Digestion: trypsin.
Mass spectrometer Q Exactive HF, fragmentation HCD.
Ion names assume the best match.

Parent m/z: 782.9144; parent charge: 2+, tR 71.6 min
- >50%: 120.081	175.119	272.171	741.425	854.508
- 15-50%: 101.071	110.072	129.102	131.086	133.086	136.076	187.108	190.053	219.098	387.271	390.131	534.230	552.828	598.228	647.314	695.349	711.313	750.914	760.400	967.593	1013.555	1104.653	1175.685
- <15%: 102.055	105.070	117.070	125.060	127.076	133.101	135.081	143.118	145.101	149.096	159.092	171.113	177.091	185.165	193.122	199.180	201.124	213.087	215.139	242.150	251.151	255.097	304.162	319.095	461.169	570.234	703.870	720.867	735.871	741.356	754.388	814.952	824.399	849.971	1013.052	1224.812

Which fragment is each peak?
175.119,y(1)
387.271,y(3)
741.425,y(7)
854.508,y(8)
967.593,y(9)
1104.653,y(10)
552.828,y(10)^2
1175.685,y(11)
190.053,b(1)
319.095,b(2)
390.131,b(3)
461.169,b(4)
598.228,b(5)
711.313,b(6)
824.399,b(7)
255.097,b(2)-64
534.230,b(5)-64
647.314,b(6)-64
760.400,b(7)-64
570.234,a(5)
750.914,precursor-64^2
251.151,internal-HL
102.055,immonium E
110.072,immonium H

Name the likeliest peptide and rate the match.
  (+42.01)-M(+15.99)EAAHLLPAADVLR (near certain)

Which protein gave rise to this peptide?
Sarcoplasmic/endoplasmic reticulum calcium ATPase 3 (ATP2A3, Q93084), residues 1 to 14.

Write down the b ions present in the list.
b1, b2, b3, b4, b5, b6 and b7.